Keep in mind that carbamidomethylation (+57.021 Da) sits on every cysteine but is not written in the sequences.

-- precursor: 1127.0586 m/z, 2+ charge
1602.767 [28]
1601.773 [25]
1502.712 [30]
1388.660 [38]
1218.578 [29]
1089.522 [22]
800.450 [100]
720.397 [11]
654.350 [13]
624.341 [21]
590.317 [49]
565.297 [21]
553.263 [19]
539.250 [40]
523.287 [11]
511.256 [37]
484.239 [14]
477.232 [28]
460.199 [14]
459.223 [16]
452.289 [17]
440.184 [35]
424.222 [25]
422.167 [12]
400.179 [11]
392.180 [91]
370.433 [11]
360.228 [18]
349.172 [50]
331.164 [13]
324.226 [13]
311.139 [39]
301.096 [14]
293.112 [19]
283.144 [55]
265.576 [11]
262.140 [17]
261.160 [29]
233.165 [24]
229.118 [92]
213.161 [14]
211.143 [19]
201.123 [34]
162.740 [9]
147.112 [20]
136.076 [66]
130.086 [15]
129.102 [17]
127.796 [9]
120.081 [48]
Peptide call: VEYFIVNGLECEPLLQSDK
Match probability: 99%
Theoretical neutral mass: 2252.1035 Da
Precursor mass error: -0.4 ppm
Bonds covered: 14 of 18
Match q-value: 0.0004
Observed mass: 2252.103 Da
Stretches of unproven order: V1-E2, G8-L9, C11-E12, P13-L14
Ion assignments:
- 147.112: y1
- 262.140: y2
- 349.172: y3
- 477.232: y4
- 590.317: y5
- 800.450: y7
- 1089.522: y9
- 1218.578: y10
- 1388.660: y12
- 1502.712: y13
- 1601.773: y14
- 229.118: b2
- 392.180: b3
- 539.250: b4
- 129.102: y1-H2O
- 130.086: y1-NH3
- 331.164: y3-H2O
- 459.223: y4-H2O
- 460.199: y4-NH3
- 201.123: a2
- 511.256: a4
- 211.143: int(PL)
- 213.161: int(IV)
- 233.165: int(FI-CO)
- 261.160: int(FI)
- 283.144: int(YF-CO)
- 293.112: int(EY)
- 311.139: int(YF)
- 324.226: int(PLL)
- 360.228: int(FIV)
- 422.167: int(EYF-H2O)
- 424.222: int(YFI)
- 440.184: int(EYF)
- 452.289: int(PLLQ)
- 523.287: int(YFIV)
- 553.263: int(EYFI)
- 120.081: immonium F
- 136.076: immonium Y
- 1602.767: y14 isotope

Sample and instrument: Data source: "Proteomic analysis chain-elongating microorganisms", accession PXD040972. Conditions of this sample: organism: Clostridium kluyveri-dominated enrichment culture; material: cell pellet; medium: mineral medium. The proteins had been digested by trypsin. The instrument was Q Exactive, and the fragmentation method was HCD.